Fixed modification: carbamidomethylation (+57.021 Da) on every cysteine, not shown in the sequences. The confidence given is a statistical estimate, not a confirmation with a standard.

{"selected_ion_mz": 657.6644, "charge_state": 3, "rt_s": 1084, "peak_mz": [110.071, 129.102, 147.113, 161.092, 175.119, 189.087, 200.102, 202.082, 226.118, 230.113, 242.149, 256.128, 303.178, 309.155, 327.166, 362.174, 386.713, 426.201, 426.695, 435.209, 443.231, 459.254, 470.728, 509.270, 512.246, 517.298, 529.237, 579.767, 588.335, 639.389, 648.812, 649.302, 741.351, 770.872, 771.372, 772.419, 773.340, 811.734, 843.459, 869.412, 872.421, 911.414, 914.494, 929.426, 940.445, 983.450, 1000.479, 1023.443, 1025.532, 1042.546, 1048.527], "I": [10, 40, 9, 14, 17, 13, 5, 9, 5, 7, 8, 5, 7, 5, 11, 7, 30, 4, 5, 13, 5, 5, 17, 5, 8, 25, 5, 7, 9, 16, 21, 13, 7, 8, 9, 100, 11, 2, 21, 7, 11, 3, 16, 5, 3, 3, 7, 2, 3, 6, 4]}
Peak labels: 147.113 [y1], 517.298 [y5], 588.335 [y6], 772.419 [y8], 386.713 [y8(2+)], 843.459 [y9], 914.494 [y10], 1042.546 [y11], 189.087 [b2], 929.426 [b9], 129.102 [y1-18], 1025.532 [y11-17], 911.414 [b9-18], 161.092 [a2], 200.102 [internal QA], 230.113 [internal TQ], 256.128 [internal APS], 309.155 [internal PTQ-18], 327.166 [internal PTQ], 512.246 [internal PTQGQ]
Plausible peptides:
  STPTQGQTQQAAPSAPSSVK (0.90)
Monoisotopic mass: 1969.9705 Da | Precursor mass error: +0.4 ppm | Backbone bonds with an ion: 8 of 19 | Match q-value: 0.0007 | Species: Homo sapiens | Neutral mass: 1969.971 Da | Stretches of unproven order: S1-T2, P3-Q9, P13-S14, P16-V19

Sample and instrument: Organism of origin: Homo sapiens. The proteins were cleaved with trypsin. Fragment ions were generated by HCD.